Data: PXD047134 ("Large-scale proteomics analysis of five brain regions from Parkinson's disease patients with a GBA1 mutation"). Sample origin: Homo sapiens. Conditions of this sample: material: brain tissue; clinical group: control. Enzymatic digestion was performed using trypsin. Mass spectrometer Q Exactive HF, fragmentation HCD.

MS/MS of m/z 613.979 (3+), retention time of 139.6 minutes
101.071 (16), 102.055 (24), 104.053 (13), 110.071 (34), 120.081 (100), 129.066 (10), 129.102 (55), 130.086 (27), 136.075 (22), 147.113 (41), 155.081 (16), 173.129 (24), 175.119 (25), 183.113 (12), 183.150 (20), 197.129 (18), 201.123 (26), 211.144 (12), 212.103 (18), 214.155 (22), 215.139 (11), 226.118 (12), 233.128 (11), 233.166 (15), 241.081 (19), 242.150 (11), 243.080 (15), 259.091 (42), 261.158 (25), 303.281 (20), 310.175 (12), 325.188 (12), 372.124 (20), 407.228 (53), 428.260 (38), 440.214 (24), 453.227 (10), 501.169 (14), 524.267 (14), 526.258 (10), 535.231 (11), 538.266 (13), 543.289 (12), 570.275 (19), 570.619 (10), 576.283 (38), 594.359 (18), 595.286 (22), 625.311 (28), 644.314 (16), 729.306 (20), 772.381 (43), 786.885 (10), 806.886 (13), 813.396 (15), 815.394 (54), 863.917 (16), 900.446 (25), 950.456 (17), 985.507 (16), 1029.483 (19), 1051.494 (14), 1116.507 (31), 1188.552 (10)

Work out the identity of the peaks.
101.071 → immonium Q
104.053 → immonium M
110.071 → immonium H
120.081 → immonium F
129.102 → y1-H2O
130.086 → y1-NH3
136.075 → immonium Y
147.113 → y1
183.150 → a2
211.144 → b2
212.103 → internal PGG
310.175 → y2
325.188 → b4
407.228 → y3
440.214 → internal PGGID
526.258 → y8 2+
538.266 → y4
576.283 → y15 3+
644.314 → y10 2+
786.885 → y13 2+
806.886 → y14-NH3 2+
813.396 → y6
815.394 → y14 2+
863.917 → y15 2+
950.456 → y7
1051.494 → y8
1188.552 → y9

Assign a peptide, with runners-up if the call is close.
IPGGIDVHTHFQMPYK
Posterior probability: 99%